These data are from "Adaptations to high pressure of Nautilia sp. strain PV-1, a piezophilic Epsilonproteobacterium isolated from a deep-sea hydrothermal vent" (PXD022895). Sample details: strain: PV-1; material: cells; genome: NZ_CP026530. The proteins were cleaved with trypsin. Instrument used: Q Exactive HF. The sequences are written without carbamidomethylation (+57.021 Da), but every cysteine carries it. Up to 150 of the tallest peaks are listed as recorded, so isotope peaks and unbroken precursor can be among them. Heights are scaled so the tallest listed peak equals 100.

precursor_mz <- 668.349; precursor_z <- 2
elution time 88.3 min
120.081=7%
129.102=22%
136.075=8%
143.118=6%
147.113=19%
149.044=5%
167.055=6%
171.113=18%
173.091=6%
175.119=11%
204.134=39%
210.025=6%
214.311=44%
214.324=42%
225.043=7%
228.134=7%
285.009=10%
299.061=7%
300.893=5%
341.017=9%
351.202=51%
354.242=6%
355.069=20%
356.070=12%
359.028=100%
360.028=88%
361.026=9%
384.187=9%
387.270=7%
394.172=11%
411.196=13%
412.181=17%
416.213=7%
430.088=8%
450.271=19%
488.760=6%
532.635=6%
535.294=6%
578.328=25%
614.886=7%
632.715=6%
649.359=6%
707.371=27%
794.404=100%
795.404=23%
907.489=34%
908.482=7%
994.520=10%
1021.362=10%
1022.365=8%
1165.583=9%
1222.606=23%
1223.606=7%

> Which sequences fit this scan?
LGGNSLSEGAVFGK
Conf.: very strong, 99%

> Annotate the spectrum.
120.081 (imm. F); 129.102 (y1-H2O); 143.118 (a2); 147.113 (y1); 171.113 (b2); 204.134 (y2); 228.134 (b3); 351.202 (y3); 411.196 (b5-H2O); 412.181 (b5-NH3); 450.271 (y4); 488.760 (y10-H2O^2+); 578.328 (y6); 707.371 (y7); 794.404 (y8); 795.404 (y8 13C); 907.489 (y9); 994.520 (y10); 1165.583 (y12); 1222.606 (y13); 1223.606 (y13 13C)

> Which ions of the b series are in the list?
b2 and b3.

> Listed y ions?
y1, y2, y3, y4, y6, y7, y8, y9, y10, y12 and y13.

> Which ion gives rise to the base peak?
Peak at m/z 794.404, assigned y8: the last 8 residues (SEGAVFGK), charge 1+.